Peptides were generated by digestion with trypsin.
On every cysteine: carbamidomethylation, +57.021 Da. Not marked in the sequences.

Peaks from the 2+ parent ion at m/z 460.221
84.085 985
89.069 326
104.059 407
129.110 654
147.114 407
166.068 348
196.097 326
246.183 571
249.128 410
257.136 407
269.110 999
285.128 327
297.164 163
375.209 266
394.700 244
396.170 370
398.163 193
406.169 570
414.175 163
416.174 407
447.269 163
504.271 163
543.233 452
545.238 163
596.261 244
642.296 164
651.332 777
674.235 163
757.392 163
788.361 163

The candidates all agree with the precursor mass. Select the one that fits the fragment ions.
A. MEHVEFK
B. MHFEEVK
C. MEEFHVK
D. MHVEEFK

B - MHFEEVK.

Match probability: 0.95
Peak annotations: y1 at 147.114 | y2 at 246.183 | b2 at 269.110 | y6 2+ at 394.700 | b3-H2O at 398.163 | b3 at 416.174 | y4 at 504.271 | y5 at 651.332